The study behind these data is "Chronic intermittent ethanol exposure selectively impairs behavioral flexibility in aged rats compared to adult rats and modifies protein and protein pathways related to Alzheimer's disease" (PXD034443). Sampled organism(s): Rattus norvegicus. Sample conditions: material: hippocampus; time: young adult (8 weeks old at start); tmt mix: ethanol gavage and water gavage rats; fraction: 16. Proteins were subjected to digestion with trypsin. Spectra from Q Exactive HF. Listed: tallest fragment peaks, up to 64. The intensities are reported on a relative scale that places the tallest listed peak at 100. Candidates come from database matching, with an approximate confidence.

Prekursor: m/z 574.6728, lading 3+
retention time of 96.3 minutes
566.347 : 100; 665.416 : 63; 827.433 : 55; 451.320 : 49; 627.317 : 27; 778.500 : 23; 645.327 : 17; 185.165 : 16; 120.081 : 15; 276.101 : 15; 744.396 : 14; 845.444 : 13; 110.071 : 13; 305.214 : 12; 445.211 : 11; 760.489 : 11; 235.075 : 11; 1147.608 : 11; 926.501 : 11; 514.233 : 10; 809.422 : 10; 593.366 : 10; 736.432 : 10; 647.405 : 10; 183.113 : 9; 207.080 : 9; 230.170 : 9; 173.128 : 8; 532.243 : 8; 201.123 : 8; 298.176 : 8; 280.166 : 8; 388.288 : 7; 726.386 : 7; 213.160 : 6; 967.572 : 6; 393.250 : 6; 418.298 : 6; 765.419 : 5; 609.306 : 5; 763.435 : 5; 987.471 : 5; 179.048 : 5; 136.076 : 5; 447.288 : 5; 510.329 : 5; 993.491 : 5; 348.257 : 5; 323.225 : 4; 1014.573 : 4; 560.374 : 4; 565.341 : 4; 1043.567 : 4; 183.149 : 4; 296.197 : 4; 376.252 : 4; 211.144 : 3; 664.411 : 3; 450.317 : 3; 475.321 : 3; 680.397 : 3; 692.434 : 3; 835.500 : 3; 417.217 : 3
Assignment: M[Oxidation]SPLSIVTVLVDK[TMTpro] - very strong
Mods: oxidation on M1 and a TMTpro tag on K13 | Formula: C71[13C]7H137N15[15N]2O23S | Calculated monoisotopic mass: 1720.9969 Da | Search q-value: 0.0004 | Protein: Acyl-CoA thioesterase 9 (Acot9, F7ETS0) | Organism: Rattus norvegicus | Measured neutral mass: 1720.997 Da | Order taken from the database: M1-S2, P3-L4
Assignments: int LS-28 at 173.128, int LS-18 at 183.113, int PL-28 at 183.149, int IV-28 at 185.165, int LS at 201.123, a2 at 207.080, int PL at 211.144, int IV at 213.160, b2 at 235.075, int SPL-18 at 280.166, int SPL at 298.176, tag ion at 305.214, a4 at 417.217, b4 at 445.211, y1 at 451.320, int PLSIV at 510.329, b5-18 at 514.233, b5 at 532.243, y2 at 566.347, b6-18 at 627.317, b6 at 645.327, y3-18 at 647.405, y3 at 665.416, b7-64 at 680.397, b7-18 at 726.386, b7 at 744.396, y4-18 at 760.489, y4 at 778.500, b8-18 at 827.433, b8 at 845.444, b9-18 at 926.501